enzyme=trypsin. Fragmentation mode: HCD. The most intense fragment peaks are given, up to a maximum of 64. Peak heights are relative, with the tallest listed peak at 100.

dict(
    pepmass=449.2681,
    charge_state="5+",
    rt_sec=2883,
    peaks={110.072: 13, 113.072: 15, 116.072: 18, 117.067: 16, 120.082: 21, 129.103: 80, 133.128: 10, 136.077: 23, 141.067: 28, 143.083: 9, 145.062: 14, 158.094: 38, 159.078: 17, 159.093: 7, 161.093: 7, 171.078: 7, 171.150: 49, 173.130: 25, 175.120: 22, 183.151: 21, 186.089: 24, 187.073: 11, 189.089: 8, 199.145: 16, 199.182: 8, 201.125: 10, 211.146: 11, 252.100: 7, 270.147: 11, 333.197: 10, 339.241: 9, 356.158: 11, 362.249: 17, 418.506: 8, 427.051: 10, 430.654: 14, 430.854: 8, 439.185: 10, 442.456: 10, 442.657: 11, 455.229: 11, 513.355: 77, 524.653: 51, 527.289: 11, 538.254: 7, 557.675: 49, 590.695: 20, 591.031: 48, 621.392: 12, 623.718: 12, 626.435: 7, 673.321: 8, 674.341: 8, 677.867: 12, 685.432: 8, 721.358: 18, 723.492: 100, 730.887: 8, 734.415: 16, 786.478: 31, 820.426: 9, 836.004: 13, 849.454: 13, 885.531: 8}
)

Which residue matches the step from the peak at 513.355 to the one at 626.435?
Between the peaks lies a gap of 113.080, matching leucine or isoleucine (L/I), for which the residue mass is 113.084.

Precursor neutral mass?
2241.304 Da, calculated as (m/z − 1.00728) × 5.

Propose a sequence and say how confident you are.
NASTVVVSDKYNLKPIPLKR
Confidence in the match: secure

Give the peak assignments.
136.077 (imm Y), 141.067 (AS-H2O internal), 158.094 (a(2)+), 159.078 (AS internal), 161.093 (ST-CO internal), 171.078 (ST-H2O internal), 171.150 (VV-CO internal), 173.130 (TV-CO internal), 175.120 (y(1)+), 183.151 (PI-CO internal), 186.089 (b(2)+), 189.089 (ST internal), 199.145 (VV internal), 201.125 (TV internal), 211.146 (PI internal), 339.241 (LKP internal), 356.158 (b(4)-H2O+), 362.249 (y(6)++), 455.229 (b(5)-H2O+), 513.355 (y(4)+), 524.653 (y(13)+++), 557.675 (y(14)+++), 590.695 (y(15)+++), 621.392 (y(10)++), 623.718 (y(16)+++), 626.435 (y(5)+), 685.432 (y(11)++), 723.492 (y(6)+), 786.478 (y(13)++), 836.004 (y(14)++), 885.531 (y(15)++)

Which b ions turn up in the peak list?
b2.